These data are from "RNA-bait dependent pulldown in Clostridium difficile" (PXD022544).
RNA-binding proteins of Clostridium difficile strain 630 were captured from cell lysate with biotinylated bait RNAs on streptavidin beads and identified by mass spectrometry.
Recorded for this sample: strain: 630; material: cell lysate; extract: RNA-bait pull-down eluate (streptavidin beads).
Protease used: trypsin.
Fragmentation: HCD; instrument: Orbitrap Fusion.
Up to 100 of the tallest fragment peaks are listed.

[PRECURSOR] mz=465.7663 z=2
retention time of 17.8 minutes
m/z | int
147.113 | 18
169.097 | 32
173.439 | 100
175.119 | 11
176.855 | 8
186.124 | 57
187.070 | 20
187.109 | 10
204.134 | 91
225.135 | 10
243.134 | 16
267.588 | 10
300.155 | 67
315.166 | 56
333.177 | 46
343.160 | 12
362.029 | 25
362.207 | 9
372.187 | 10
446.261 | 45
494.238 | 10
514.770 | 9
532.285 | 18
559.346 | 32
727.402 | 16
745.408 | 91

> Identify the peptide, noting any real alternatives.
GKGEILEGK (very high, 99%)

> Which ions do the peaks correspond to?
147.113 [y1], 169.097 [b2-NH3], 186.124 [b2], 187.070 [internal GE], 187.109 [y2-NH3], 204.134 [y2], 225.135 [b3-H2O], 243.134 [internal EI], 300.155 [internal GEI], 315.166 [y3-H2O], 333.177 [y3], 372.187 [b4], 446.261 [y4], 559.346 [y5], 727.402 [b7], 745.408 [y7]